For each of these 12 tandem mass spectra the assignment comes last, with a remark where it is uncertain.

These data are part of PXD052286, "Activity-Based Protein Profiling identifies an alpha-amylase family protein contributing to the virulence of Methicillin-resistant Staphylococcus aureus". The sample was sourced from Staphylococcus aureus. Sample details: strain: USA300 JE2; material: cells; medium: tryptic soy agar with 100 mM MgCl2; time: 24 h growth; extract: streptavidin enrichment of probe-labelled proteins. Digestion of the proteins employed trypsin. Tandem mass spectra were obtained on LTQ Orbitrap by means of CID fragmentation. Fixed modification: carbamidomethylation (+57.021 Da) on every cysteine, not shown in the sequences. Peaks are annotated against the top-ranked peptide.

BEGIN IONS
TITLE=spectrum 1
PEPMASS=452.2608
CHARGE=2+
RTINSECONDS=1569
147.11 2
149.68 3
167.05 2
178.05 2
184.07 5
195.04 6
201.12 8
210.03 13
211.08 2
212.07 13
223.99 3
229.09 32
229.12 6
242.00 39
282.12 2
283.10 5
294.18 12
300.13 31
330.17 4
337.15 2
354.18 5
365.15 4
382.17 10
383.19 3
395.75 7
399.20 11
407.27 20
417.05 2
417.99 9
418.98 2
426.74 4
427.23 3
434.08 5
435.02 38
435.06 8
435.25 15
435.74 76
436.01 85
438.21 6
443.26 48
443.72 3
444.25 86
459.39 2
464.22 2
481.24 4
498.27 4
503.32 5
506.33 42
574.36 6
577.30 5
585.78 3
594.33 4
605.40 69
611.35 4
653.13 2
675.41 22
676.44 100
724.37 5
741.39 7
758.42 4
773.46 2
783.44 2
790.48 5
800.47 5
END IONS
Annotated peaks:
y1 +K: 147.11
y5: 503.32
y6 +A: 574.36
y7 +T: 675.41
b2 +DL: 229.12
b3 +T: 330.17
b4-H2O: 383.19
a2: 201.12
parent-H2O^2: 443.26
Best candidate: DLTAGIVSK [35%]; or anything else [65%]

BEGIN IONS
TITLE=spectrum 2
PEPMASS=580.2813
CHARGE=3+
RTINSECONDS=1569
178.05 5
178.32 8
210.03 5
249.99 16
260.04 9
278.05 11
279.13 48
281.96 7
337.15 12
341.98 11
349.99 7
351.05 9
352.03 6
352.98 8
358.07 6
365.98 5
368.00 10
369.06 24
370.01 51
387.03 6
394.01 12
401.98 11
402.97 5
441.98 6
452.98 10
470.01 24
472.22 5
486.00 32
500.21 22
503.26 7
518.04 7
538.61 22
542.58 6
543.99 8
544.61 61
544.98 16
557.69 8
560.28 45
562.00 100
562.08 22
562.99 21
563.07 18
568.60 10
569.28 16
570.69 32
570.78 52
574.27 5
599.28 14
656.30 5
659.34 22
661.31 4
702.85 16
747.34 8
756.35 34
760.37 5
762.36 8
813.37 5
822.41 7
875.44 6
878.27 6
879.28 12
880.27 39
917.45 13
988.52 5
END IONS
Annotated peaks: no assignments
Best candidate: no confident match

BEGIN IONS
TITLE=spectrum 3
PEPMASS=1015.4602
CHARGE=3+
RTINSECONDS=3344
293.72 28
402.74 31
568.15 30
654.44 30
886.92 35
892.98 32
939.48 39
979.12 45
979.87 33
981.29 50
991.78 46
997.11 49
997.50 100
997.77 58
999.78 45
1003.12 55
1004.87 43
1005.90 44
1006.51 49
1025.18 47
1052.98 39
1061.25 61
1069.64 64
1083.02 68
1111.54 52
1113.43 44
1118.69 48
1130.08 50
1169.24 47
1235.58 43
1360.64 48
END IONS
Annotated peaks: no assignments
Best candidate: unknown

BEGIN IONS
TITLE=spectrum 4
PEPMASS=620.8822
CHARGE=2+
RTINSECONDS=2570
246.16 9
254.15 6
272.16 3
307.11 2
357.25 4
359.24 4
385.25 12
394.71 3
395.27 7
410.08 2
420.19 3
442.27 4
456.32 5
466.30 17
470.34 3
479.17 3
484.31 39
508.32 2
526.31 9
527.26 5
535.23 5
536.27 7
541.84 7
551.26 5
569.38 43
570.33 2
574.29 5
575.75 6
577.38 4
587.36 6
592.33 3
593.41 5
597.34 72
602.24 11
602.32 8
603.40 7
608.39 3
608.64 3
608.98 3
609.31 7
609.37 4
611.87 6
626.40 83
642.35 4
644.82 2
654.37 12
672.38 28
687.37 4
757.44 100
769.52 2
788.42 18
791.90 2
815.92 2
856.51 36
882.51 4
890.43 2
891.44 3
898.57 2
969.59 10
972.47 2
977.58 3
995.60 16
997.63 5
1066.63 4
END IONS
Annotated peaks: no assignments
Best candidate: none found

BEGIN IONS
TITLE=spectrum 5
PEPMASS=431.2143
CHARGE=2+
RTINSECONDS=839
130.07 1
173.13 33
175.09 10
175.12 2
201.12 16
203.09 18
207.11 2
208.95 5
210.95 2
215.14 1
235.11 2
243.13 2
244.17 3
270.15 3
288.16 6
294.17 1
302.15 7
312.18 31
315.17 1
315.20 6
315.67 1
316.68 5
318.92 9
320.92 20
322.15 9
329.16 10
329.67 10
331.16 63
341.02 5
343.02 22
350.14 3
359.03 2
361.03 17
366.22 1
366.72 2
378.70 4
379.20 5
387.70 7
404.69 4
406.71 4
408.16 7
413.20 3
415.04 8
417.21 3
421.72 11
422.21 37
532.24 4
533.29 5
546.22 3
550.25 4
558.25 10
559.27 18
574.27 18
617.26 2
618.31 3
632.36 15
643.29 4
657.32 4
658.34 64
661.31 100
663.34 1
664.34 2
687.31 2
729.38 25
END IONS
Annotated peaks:
y2 +PK: 244.17
y3 +A: 315.20
y5 +ED: 559.27
y6 +V: 658.34
y7 +A: 729.38
b2 +MA: 203.09
b3 +V: 302.15
b5 +ED: 546.22
b6 +A: 617.26
y4-NH3: 413.20
a2: 175.09
Best candidate: MAVEDAPK selected as M+1 [30%]; or anything else [70%]

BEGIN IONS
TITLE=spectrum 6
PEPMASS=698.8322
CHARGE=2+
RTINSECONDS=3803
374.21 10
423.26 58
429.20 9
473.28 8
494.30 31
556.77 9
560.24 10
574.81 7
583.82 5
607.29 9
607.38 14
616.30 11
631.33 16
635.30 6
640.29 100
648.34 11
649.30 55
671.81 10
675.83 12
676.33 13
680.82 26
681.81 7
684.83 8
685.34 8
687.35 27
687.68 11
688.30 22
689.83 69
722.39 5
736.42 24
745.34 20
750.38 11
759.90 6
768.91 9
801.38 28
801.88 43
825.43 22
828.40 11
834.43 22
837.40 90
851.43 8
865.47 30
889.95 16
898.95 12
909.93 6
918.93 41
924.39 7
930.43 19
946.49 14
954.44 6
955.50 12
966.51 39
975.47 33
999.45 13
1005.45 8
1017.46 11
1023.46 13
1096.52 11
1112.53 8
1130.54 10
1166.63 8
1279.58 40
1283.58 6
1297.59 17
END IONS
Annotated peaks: no assignments
Best candidate: unidentified

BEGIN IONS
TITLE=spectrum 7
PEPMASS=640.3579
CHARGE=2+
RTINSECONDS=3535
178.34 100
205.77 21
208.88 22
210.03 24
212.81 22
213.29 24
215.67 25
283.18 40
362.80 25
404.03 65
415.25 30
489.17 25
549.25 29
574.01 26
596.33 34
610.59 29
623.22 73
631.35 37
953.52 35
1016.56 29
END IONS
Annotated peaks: no assignments
Best candidate: none found

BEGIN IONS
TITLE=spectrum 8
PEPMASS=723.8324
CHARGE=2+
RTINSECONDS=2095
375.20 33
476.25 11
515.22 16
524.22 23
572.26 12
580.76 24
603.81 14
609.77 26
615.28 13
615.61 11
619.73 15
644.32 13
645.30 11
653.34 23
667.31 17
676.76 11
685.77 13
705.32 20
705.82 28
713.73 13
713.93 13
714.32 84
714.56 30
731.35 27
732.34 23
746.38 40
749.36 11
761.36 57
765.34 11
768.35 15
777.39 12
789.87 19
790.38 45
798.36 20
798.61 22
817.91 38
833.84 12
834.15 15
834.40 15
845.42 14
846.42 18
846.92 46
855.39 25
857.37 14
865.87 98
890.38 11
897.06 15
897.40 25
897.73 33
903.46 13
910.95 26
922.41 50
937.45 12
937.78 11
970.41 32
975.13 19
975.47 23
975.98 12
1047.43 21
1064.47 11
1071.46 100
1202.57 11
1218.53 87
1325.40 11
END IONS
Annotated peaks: no assignments
Best candidate: not identified

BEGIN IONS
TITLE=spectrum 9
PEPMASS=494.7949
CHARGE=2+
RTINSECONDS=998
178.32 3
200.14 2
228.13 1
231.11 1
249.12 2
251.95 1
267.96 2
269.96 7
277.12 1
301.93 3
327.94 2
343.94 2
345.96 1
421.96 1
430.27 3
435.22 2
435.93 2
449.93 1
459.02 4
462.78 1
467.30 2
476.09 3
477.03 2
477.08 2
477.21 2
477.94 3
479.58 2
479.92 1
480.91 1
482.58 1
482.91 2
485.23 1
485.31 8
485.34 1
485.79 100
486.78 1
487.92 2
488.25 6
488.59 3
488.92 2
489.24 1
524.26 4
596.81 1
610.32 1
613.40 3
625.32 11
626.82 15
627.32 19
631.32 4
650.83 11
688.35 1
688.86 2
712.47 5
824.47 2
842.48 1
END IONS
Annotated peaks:
y5: 485.31
y6 +K: 613.40
y7 +V: 712.47
y8^2 +F: 430.27
b2 +EF: 277.12
b8: 842.48
b8-H2O: 824.47
a2: 249.12
parent-H2O^2: 485.79
Best candidate: EFVKPAGLK [85%]; or anything else [15%]
Formula: C47H77N11O12
Precursor error: -0.1 ppm
Explained intensity: 46%
Order taken from the database: P5-L8

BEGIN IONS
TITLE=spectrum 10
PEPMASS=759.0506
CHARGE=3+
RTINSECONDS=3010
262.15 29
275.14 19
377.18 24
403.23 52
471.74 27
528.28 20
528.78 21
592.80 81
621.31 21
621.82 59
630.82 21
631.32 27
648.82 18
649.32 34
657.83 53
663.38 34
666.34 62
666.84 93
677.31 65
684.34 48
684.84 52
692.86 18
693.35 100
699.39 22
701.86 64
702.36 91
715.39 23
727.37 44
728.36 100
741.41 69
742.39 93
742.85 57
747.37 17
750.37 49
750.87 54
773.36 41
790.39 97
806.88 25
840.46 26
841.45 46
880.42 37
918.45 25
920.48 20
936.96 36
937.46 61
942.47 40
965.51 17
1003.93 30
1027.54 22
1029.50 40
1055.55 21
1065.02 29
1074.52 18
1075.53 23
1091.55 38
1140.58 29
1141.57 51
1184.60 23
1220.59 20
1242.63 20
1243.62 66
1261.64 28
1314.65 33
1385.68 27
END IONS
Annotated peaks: no assignments
Best candidate: none found

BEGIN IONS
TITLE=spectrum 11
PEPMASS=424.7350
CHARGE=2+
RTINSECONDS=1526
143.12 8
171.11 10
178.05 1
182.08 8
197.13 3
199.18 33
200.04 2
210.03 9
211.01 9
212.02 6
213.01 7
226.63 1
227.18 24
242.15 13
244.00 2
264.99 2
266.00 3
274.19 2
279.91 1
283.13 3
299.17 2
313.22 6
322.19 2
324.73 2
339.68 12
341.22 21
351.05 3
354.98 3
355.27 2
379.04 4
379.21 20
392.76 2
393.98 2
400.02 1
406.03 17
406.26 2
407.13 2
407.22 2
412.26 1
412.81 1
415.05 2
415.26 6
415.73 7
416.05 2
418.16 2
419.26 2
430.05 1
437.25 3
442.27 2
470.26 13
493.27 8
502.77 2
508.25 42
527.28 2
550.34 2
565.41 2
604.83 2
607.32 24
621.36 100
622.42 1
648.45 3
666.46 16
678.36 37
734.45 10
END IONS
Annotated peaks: no assignments
Best candidate: unidentified

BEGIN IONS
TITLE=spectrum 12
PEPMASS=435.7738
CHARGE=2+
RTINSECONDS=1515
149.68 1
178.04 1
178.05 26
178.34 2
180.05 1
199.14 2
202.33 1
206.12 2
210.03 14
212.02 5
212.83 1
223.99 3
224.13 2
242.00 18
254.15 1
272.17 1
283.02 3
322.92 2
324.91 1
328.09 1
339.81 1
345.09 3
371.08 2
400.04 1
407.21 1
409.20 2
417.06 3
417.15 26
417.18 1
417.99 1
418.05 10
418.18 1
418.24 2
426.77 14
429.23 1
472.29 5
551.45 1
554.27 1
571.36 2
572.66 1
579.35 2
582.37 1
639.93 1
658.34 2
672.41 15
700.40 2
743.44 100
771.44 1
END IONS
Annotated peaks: no assignments
Best candidate: unknown